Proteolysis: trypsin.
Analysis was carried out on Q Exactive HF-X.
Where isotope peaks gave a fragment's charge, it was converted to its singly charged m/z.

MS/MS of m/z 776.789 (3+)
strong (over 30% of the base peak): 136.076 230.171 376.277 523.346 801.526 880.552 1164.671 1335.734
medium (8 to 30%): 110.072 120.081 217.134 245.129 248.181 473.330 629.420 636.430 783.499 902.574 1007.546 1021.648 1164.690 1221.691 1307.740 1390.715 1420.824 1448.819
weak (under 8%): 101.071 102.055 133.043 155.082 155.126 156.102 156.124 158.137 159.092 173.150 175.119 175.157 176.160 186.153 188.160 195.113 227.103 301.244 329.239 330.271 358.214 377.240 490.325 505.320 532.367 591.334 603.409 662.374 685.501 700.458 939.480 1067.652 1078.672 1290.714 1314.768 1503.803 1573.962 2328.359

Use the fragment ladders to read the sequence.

The precursor ion at m/z 776.789 carries charge 3+, so its neutral mass is 2327.345 Da.

From the C-terminus, the y series, with water plus one proton (19.018) as its origin:
y1 376.277: +357.259 = K(+229.16)
y2 523.346: +147.069 = F
y3 636.430: +113.084 = L/I
y4 783.499: +147.069 = F
y5 880.552: +97.053 = P
MH+ exceeds the last y ion by 1447.80, corresponding to an unassigned stretch

b series, N-terminal end first, starting from the mass of a proton (1.007):
b1 329.239: +328.232 = V with the terminal +229.16
b3 801.526: +472.287 = a gap that fits D + K(+229.16) (order open)
b4 902.574: +101.048 = T
b6 1164.671: +262.097 = a gap that fits D + F, or M + M (order open)
b7 1221.691: +57.020 = G
b8 1335.734: +114.043 = N
b9 1448.819: +113.085 = L/I

What the steps support is [TMT6plex]-V[gap 472.287]T[gap 262.097]GNLPFLFK[TMT6plex]; they leave the rest open. Read L as L or I.

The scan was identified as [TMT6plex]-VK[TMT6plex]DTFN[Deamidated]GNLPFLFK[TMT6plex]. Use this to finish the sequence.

Gap 472.287 -> K[TMT6plex]D (472.285)
Gap 262.097 -> FN[Deamidated] (262.095)
The whole peptide comes to 2327.350 Da, against 2327.345 measured.

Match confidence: 98%
Ion assignments: 376.28 y1 | 523.35 y2 | 636.43 y3 | 783.50 y4 | 880.55 y5 | 329.24 b1 | 801.53 b3 | 902.57 b4 | 1164.67 b6 | 1221.69 b7 | 1335.73 b8 | 1448.82 b9 | 301.24 a1 | 1307.74 a8 | 1420.82 a9 | 1164.69 p²⁺ | 2328.36 p | 217.13 PF-CO internal | 245.13 PF internal | 358.21 LPF internal | 120.08 Imm-F | 230.17 cleaved tag